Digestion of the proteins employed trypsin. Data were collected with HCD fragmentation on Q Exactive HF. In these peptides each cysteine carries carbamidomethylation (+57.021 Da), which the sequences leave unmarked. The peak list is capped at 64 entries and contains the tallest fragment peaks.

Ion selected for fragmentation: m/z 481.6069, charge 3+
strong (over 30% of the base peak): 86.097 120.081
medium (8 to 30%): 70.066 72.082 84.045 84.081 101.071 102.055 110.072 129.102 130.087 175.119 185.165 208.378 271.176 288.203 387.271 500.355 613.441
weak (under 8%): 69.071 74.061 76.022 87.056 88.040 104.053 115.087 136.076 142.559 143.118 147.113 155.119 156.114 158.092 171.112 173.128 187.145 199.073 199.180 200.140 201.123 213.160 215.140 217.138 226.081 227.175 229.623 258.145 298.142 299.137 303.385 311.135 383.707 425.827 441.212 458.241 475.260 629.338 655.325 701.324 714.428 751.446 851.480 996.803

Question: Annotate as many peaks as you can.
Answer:
y1 +R	175.119
y2 +I	288.203
y3 +V	387.271
y4 +L	500.355
y5 +I	613.441
b2 +KA	200.140
b5 +SGN	458.241
b5 2+	229.623
b7 +QD	701.324
y1-NH3	158.092
y2-NH3	271.176
b5-NH3	441.212
int. LV-CO	185.165
int. IL-CO	199.180
int. LV	213.160
int. IL	227.175
imm(V)	72.082
imm(E-H2O)	84.045
imm(K-NH3)	84.081
imm(L/I)	86.097
imm(N)	87.056
imm(D)	88.040
imm(Q)	101.071
imm(E)	102.055

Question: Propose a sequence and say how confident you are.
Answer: {"KASGNQDEILVIR": "99%"}

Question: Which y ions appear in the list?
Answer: y1, y2, y3, y4 and y5.

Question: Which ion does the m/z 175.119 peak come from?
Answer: The peak at m/z 175.119 comes from y1, that is, the last residue (R), charge 1+.

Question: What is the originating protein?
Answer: dynamin GTPase (DNM1, A0ABI8ADH2), residues 510 to 522.

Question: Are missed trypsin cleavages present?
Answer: Yes, 1: after K1.